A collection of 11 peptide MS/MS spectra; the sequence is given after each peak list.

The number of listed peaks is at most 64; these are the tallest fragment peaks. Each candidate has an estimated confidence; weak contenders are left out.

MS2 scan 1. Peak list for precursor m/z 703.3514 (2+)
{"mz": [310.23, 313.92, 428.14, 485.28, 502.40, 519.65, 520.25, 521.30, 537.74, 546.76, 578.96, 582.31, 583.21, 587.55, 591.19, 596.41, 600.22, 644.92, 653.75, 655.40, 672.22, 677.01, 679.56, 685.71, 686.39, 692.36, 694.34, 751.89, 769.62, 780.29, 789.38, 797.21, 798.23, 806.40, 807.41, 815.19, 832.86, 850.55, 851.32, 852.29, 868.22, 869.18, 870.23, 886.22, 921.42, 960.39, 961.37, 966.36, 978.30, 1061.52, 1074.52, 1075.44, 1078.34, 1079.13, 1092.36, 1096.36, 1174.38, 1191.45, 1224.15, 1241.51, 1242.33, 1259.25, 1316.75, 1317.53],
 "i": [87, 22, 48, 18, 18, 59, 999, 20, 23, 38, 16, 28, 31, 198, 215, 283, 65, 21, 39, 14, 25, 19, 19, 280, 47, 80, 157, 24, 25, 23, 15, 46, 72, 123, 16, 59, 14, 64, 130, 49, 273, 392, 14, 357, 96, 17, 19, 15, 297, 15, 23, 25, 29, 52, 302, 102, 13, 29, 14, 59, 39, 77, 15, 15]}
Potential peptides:
* VDVNGDNTAPIYK [99%]
Matched intensity: 80%
Assigned peaks: y2 = 310.23 | b3 = 313.92 | b4 = 428.14 | y4 = 520.25 | y4 iso1 = 521.30 | y10²⁺ = 546.76 | b6-NH3 = 583.21 | y11-H2O²⁺ or y11-NH3²⁺ = 587.55 | y5 = 591.19 | y11²⁺ = 596.41 | b6 = 600.22 | y12²⁺ = 653.75 | y6 = 692.36 | p-H2O²⁺ = 694.34 | b8-H2O = 797.21 | b8-NH3 = 798.23 | y7 = 806.40 | y7 iso1 = 807.41 | b8 = 815.19 | b9-H2O = 868.22 | b9-NH3 = 869.18 | b9-NH3 iso1 = 870.23 | b9 = 886.22 | y8 = 921.42 | y9 = 978.30 | y10-H2O = 1074.52 | y10-NH3 = 1075.44 | b11-H2O = 1078.34 | y10 = 1092.36 | b11 = 1096.36 | y11 = 1191.45 | b12-H2O = 1241.51 | b12 = 1259.25

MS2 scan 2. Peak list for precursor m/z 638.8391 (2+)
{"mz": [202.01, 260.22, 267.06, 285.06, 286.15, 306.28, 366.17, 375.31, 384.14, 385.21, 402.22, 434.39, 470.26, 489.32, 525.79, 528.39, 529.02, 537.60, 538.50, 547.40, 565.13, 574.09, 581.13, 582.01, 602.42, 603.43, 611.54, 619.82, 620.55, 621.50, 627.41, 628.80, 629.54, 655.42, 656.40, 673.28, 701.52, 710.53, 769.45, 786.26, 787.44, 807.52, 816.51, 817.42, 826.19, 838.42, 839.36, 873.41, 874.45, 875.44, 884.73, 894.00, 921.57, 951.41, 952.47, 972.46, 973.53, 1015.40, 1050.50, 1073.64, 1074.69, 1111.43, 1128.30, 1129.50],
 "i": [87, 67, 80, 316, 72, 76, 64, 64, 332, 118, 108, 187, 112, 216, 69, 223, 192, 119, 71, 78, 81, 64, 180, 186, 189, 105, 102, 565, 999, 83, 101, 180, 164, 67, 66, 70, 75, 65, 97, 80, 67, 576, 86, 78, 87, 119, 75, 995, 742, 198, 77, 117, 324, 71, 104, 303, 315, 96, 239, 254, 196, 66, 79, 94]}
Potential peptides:
* LLENPYLQMR [90%]
Matched intensity: 15%
Assigned peaks: y2 = 306.28 | y3 = 434.39 | b4 = 470.26 | y8²⁺ = 525.79 | y4 = 547.40 | y5 = 710.53 | y6 = 807.52 | y7 = 921.57 | y8 = 1050.50

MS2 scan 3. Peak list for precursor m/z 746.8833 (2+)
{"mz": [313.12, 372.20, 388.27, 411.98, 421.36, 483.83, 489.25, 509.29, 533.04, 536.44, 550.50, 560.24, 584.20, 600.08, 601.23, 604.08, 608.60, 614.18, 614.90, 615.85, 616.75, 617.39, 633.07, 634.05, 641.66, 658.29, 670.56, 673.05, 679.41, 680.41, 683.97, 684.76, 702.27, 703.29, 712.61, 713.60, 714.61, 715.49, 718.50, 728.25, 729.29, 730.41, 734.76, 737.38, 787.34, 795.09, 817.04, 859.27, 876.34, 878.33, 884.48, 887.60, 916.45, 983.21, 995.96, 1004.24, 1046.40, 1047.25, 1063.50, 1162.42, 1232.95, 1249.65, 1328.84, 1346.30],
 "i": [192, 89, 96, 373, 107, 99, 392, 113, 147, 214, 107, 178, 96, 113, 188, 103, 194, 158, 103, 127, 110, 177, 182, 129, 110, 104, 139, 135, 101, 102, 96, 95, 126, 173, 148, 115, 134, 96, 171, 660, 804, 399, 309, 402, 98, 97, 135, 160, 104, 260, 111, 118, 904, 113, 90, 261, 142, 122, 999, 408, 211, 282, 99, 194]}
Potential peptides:
* NESVFGELQTQLK [99%]
Matched intensity: 38%
Assigned peaks: b3-H2O = 313.12 | y3 = 388.27 | b4-H2O = 411.98 | y4 = 489.25 | b5-NH3 = 560.24 | y5 = 617.39 | y6 = 730.41 | y7 or b8-NH3 = 859.27 | b8 = 876.34 | y8 = 916.45 | b9 = 1004.24 | y9 = 1063.50 | y10 = 1162.42 | y11 = 1249.65

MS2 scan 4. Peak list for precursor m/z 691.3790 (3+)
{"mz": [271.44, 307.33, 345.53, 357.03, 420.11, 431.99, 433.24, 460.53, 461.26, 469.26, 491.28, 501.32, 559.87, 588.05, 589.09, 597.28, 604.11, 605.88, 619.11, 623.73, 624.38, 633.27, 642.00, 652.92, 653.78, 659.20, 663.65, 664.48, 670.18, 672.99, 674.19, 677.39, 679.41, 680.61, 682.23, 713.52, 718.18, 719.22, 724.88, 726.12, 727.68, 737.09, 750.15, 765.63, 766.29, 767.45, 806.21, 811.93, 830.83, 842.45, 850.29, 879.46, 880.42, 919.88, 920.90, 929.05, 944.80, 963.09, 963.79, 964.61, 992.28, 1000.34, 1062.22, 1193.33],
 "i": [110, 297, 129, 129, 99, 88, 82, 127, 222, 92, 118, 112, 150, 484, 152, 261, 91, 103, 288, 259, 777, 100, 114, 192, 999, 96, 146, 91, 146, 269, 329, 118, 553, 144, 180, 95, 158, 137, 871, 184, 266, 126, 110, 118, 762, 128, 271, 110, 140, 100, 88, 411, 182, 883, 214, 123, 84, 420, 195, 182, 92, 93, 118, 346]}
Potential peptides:
* ITYAGIVTC(cam)TLLAAYNLSK [90%]
Matched intensity: 43%
Assigned peaks: y4 = 461.26 | b11²⁺ = 597.28 | y5 = 624.38 | b12²⁺ = 653.78 | b14²⁺ = 724.88 | y13²⁺ = 727.68 | y7 = 766.29 | y7 iso1 = 767.45 | y8 = 879.46 | y8 iso1 = 880.42 | b17²⁺ = 919.88 | b18²⁺ = 963.79 | b11 = 1193.33

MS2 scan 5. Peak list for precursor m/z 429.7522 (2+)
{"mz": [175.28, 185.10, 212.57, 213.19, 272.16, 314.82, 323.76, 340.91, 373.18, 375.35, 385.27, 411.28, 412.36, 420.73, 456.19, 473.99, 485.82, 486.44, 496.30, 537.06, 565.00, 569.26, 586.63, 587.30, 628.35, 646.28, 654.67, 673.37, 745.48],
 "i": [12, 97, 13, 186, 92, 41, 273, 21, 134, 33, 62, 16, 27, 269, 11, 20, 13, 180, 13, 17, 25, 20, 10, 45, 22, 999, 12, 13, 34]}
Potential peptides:
* IVC(cam)TLPR [99%]
Matched intensity: 91%
Assigned peaks: a2 = 185.10 | b2 = 213.19 | y2 = 272.16 | y5-H2O²⁺ = 314.82 | y5²⁺ = 323.76 | b3 = 373.18 | y3 = 385.27 | p-H2O²⁺ = 420.73 | b4-H2O = 456.19 | y4 = 486.44 | b5-H2O = 569.26 | b5 = 587.30 | y5-H2O = 628.35 | y5 = 646.28 | y6 = 745.48

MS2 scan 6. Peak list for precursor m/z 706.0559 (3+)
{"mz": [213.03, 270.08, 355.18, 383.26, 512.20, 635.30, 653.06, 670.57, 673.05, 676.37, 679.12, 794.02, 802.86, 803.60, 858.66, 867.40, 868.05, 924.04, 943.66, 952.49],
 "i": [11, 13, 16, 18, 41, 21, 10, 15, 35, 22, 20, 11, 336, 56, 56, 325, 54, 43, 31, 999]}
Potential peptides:
* VIGIEPSESNILSGGKPGPHK [90%]
Matched intensity: 88%
Assigned peaks: b2 = 213.03 | b3 = 270.08 | b4 = 383.26 | b5 = 512.20 | y19³⁺ = 635.30 | y20³⁺ = 673.05 | y16²⁺ = 802.86 | y17²⁺ = 867.40 | y18²⁺ = 924.04 | y19-H2O²⁺ = 943.66 | y19²⁺ = 952.49

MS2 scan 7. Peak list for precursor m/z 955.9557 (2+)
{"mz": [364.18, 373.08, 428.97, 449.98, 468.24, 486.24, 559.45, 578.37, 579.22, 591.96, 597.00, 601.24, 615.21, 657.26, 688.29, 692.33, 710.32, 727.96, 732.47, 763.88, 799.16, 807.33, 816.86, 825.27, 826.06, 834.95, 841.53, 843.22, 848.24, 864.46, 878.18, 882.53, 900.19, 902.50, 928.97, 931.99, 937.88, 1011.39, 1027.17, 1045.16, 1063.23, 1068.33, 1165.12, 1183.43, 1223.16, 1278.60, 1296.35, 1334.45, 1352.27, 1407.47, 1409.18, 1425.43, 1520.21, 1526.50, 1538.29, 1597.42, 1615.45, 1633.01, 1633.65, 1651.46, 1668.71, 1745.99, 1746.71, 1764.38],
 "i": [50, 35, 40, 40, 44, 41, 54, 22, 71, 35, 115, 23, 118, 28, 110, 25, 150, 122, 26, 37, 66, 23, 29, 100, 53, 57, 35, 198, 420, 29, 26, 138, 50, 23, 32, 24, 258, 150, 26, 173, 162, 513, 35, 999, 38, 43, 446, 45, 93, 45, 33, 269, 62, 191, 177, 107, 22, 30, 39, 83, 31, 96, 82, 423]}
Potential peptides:
* ELAATEIDGYC(cam)EGELIK [99%]
Matched intensity: 80%
Assigned peaks: y3 = 373.08 | b5 = 486.24 | y10²⁺ = 591.96 | b6-H2O = 597.00 | b6 = 615.21 | y6 = 688.29 | b7-H2O = 710.32 | b7 = 727.96 | y13²⁺ = 763.88 | y14²⁺ = 799.16 | b8-H2O = 825.27 | y15²⁺ = 834.95 | b8 = 843.22 | y7 = 848.24 | b9 = 900.19 | y8 = 1011.39 | b10-H2O = 1045.16 | b10 = 1063.23 | y9 = 1068.33 | y10 = 1183.43 | b11 = 1223.16 | y11 = 1296.35 | b12-H2O = 1334.45 | b12 = 1352.27 | y12-H2O = 1407.47 | b13 = 1409.18 | y12 = 1425.43 | y13 = 1526.50 | b14 = 1538.29 | y14 = 1597.42 | b15-H2O = 1633.65 | b15 = 1651.46 | y15 = 1668.71 | b16-H2O = 1746.71 | b16 = 1764.38

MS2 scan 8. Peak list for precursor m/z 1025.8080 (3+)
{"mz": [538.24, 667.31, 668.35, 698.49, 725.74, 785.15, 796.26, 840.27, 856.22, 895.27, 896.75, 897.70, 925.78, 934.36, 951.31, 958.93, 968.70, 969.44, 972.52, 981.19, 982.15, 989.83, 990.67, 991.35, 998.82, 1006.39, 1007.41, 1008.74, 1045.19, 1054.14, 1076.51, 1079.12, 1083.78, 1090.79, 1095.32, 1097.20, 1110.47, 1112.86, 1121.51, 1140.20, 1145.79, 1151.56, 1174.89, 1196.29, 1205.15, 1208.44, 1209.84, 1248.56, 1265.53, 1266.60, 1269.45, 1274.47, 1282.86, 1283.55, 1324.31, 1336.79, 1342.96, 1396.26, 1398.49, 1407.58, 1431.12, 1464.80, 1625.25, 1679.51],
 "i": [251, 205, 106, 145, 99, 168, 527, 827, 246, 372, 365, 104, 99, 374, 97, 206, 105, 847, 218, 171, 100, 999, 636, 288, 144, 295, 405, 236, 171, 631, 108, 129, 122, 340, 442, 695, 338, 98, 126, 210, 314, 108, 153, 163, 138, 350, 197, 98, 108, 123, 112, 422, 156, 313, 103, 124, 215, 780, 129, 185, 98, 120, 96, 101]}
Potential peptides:
* IEDAVEQAIQWLDNNQLAEVEEFEDK [99%]
Matched intensity: 67%
Assigned peaks: y4 = 538.24 | y5 = 667.31 | y5 iso1 = 668.35 | y12²⁺ = 725.74 | b7 = 785.15 | y6 = 796.26 | y14²⁺ = 840.27 | b8 = 856.22 | y7 = 895.27 | y15²⁺ = 896.75 | b16²⁺ = 934.36 | b9-H2O = 951.31 | b9 = 969.44 | y16²⁺ = 989.83 | b17²⁺ = 991.35 | y8-H2O = 1006.39 | y17²⁺ = 1054.14 | b19²⁺ = 1090.79 | y9 = 1095.32 | b10 = 1097.20 | y18²⁺ = 1110.47 | y19²⁺ = 1145.79 | b21²⁺ = 1205.15 | y10 = 1208.44 | y20²⁺ = 1209.84 | b11-H2O or y21-H2O²⁺ = 1265.53 | b22²⁺ = 1269.45 | y21²⁺ = 1274.47 | b11 = 1283.55 | y22²⁺ = 1324.31 | b23²⁺ = 1342.96 | b24-H2O²⁺ = 1398.49 | b24²⁺ = 1407.58 | y14 = 1679.51

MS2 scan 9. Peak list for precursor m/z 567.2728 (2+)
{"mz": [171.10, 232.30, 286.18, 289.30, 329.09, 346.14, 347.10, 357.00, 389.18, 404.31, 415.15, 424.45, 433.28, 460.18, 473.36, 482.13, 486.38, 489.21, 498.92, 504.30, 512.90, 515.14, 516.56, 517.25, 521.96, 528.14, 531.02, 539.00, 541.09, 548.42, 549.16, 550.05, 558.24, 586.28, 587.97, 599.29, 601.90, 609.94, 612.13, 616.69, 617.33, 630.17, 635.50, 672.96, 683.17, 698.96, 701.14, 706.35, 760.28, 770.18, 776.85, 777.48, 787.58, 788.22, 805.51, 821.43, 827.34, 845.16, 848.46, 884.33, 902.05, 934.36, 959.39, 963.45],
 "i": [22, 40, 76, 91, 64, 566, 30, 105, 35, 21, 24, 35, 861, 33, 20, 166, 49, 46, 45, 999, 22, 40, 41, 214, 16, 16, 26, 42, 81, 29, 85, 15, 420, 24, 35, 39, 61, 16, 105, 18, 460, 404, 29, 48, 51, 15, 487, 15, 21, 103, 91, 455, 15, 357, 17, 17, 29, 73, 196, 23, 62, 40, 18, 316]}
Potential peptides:
* GIDAC(cam)IASGGGR [99%]
Matched intensity: 84%
Assigned peaks: b2 = 171.10 | y2 = 232.30 | b3 = 286.18 | y3 = 289.30 | y4 = 346.14 | b4 = 357.00 | y8²⁺ = 389.18 | y5-H2O = 415.15 | y5 = 433.28 | y10²⁺ = 482.13 | y6-H2O = 486.38 | a5 = 489.21 | y6 = 504.30 | b5 = 517.25 | y11²⁺ = 539.00 | p-H2O²⁺ = 558.24 | y7-H2O = 599.29 | b6-H2O = 612.13 | y7 = 617.33 | b6 = 630.17 | b7 = 701.14 | b8-H2O = 770.18 | y8 = 777.48 | b8 = 788.22 | b9-H2O = 827.34 | y9 = 848.46 | b10-H2O = 884.33 | b11 = 959.39 | y10 = 963.45

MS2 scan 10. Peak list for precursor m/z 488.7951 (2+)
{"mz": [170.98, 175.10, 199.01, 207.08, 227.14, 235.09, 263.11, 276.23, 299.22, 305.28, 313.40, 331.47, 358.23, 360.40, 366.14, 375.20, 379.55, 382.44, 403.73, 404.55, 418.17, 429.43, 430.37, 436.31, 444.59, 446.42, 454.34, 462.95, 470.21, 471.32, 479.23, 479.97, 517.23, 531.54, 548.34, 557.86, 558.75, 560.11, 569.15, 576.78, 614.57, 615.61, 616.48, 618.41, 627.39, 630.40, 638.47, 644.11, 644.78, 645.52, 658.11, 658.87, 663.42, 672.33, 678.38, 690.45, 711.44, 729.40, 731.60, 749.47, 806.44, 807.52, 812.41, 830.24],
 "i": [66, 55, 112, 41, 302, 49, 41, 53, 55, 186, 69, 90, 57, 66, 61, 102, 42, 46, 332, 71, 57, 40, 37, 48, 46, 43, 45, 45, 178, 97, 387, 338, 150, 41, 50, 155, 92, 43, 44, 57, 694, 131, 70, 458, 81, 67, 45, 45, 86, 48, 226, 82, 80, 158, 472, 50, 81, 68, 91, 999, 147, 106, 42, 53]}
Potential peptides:
* GLQFILGTK [99%]
Matched intensity: 24%
Assigned peaks: b2 = 170.98 | b3 = 299.22 | y3 = 305.28 | y7²⁺ = 403.73 | p-H2O²⁺ = 479.97 | b6 = 672.33 | y6 = 678.38 | b7-H2O = 711.44 | b7 = 729.40 | y7 = 806.44 | b8-H2O = 812.41

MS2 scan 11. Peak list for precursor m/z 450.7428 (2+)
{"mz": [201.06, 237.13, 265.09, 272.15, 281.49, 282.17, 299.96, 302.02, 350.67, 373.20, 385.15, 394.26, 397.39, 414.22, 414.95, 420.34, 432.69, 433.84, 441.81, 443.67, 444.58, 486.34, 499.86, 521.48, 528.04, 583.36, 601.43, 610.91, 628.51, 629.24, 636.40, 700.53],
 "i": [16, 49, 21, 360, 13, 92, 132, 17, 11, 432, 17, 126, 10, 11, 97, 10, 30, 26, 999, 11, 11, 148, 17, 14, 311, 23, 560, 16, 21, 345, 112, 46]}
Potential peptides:
* (ac)-ASVDLTPR [99%]
Matched intensity: 89%
Assigned peaks: y2 or a3 = 272.15 | b3-H2O = 282.17 | b3 = 299.96 | y3 = 373.20 | y7²⁺ = 394.26 | b4 = 414.95 | p-H2O²⁺ = 441.81 | y4 = 486.34 | b5 = 528.04 | y5-H2O = 583.36 | y5 = 601.43 | b6 = 629.24 | y6 = 700.53

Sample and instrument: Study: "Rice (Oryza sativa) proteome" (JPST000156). Organism of origin: Oryza sativa. The sample was digested using trypsin. Analysis was carried out on LTQ Orbitrap. Fragment m/z values are accurate only to about 0.5.